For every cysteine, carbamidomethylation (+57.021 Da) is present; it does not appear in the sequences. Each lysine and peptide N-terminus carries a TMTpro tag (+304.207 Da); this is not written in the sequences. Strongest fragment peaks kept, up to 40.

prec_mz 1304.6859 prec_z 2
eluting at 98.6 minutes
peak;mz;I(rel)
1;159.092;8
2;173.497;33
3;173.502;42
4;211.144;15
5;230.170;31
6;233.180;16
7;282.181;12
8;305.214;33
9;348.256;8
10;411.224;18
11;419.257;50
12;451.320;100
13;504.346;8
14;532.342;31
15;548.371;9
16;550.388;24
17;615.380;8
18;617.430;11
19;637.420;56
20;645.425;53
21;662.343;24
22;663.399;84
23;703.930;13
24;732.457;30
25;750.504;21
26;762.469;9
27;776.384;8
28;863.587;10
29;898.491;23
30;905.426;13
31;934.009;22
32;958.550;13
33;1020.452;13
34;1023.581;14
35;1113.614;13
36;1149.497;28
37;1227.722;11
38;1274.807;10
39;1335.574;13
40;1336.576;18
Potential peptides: {"NQDNEDEWPLAEILSVK": "99%"}
PTMs: only the fixed ones | Molecular formula: C103[13C]14H184N24[15N]4O38 | Precursor error: -4.0 ppm | Matched intensity: 47% | Cleavages seen: 12 of 16 | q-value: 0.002 | Protein: Histone acetyltransferase KAT5 (Kat5, Q99MK2) | Organism: Rattus norvegicus | Order not shown by the fragments: Q2-D3, P9-E12
Peaks accounted for: Imm-W 159.092, internal-PLA 282.181, tag ion 305.214, internal-PLAE 411.224, b1 419.257, y1 451.320, y2 550.388, y3 637.420, b3 662.343, y4 750.504, b4 776.384, y5 863.587, b5 905.426, b6 1020.452, b7 1149.497, b8 1335.574, b8 M+1 1336.576

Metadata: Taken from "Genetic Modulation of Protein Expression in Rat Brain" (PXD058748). The analysed material came from Rattus norvegicus. Sample details: material: whole brain. Digestion was done with trypsin. Spectra from Orbitrap Fusion, fragmentation method HCD.